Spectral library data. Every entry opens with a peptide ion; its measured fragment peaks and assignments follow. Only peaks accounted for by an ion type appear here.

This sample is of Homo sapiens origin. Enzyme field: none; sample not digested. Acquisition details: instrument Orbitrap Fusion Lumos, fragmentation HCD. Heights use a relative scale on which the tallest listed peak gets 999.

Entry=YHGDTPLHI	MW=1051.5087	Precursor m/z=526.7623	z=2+
MZ	height	Annotation
110.071	999	imm H
132.102	121	y1
136.076	225	imm Y
269.161	522	y2
273.134	200	a2
301.129	850	b2
445.230	490	y8++
461.215	215	b8++
580.346	150	y5
752.394	723	y7
756.366	117	a7
784.362	479	b7
$$$$
Probability: 0.99

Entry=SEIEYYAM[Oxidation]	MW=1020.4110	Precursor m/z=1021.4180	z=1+
MZ	height	Annotation
136.076	461	imm Y
166.053	967	y1
217.082	908	b2
237.090	999	y2
243.134	596	int EI
293.112	388	int EY
299.139	343	int YY-CO
327.134	317	int YY
330.165	601	b3
400.153	435	y3
406.198	320	int IEY
431.214	164	a4
441.198	332	b4-H2O
459.207	773	b4
622.269	205	b5
$$$$
Probability: 0.99